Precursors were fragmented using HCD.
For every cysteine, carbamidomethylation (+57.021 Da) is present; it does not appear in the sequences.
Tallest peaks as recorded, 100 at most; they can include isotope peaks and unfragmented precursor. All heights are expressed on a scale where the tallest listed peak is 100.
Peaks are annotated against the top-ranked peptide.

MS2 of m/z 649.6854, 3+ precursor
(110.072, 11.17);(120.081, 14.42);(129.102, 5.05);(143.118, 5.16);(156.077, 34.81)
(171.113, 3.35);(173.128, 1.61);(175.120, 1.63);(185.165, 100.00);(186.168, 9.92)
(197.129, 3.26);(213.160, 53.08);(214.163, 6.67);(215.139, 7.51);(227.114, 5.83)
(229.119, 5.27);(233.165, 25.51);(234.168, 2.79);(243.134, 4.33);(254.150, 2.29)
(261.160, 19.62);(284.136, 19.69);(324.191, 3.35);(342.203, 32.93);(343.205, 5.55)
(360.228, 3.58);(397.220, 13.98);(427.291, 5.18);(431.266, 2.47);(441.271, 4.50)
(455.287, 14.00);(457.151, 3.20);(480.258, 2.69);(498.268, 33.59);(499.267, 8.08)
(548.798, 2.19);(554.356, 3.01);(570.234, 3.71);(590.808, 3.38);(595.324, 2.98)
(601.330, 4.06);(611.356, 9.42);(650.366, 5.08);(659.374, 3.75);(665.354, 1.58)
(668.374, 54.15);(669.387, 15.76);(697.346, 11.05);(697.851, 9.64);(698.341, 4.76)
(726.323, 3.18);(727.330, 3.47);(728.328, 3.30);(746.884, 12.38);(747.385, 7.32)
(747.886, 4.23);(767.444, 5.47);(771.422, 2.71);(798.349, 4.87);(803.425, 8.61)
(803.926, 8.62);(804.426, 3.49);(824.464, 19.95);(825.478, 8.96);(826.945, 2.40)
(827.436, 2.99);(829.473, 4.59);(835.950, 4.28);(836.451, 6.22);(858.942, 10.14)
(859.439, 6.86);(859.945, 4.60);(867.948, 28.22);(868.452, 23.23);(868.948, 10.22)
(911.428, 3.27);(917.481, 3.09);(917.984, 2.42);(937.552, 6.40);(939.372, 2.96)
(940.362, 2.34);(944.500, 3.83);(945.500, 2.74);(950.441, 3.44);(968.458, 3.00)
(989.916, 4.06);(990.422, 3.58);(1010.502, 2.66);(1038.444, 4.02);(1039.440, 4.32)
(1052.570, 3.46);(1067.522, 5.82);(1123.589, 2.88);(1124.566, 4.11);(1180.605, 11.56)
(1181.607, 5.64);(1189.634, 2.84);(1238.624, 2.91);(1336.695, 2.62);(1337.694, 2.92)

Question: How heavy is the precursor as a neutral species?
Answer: Evaluating 3 × (m/z − 1.00728) gives 1946.034 Da.

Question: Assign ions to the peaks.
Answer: 110.07: imm(H), 143.12: LG-CO internal, 156.08: y(1), 171.11: LG internal, 185.17: a(2), 186.17: a(2) 13C, 197.13: IT-H2O internal, 213.16: b(2), 214.16: b(2) 13C, 215.14: IT internal, 227.11: y(2), 229.12: VE internal, 243.13: EI internal, 284.14: y(3), 324.19: b(3)-H2O, 342.20: b(3), 343.21: b(3) 13C, 397.22: y(4), 427.29: a(4), 441.27: VEIV internal, 455.29: b(4), 457.15: GM[Oxidation]HD internal, 480.26: y(5)-H2O, 498.27: y(5), 499.27: y(5) 13C, 554.36: b(5), 590.81: b(11)++, 595.32: y(12)++, 611.36: y(6), 665.35: y(14)-CH4SO++, 668.37: y(7), 697.35: y(14)++, 697.85: y(14)++ 13C, 746.88: y(15)++, 747.39: y(15)++ 13C, 747.89: y(15)++ 13C2, 767.44: y(8), 771.42: y(16)-CH4SO++, 803.43: y(16)++, 803.93: y(16)++ 13C, 804.43: y(16)++ 13C2, 824.46: y(9), 835.95: y(17)-CH4SO++, 836.45: y(17)-CH4SO++ 13C, 858.94: y(17)-H2O++, 859.44: y(17)-H2O++ 13C, 859.95: y(17)-H2O++ 13C2, 867.95: y(17)++, 868.45: y(17)++ 13C, 868.95: y(17)++ 13C2, 917.48: y(18)++, 917.98: y(18)++ 13C, 937.55: y(10), 1010.50: b(9), 1052.57: y(11), 1123.59: b(10), 1180.61: b(11), 1181.61: b(11) 13C, 1189.63: y(12), 1336.70: b(13), 1337.69: b(13) 13C

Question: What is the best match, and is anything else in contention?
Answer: LVEIVGM[Oxidation]HDLGVGITLGAH [0.99]

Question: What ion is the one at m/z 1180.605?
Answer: mz=1180.605; ion=b(11); description=the first 11 residues (LVEIVGMHDLG), charge 1+

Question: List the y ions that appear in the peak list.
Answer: y1, y2, y3, y4, y5, y6, y7, y8, y9, y10, y11, y12, y14, y15, y16, y17 and y18.

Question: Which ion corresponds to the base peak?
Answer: The peak at m/z 185.165 belongs to a(2), i.e. the first 2 residues (LV), charge 1+, minus CO.

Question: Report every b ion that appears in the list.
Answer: b2, b3, b4, b5, b9, b10, b11 and b13.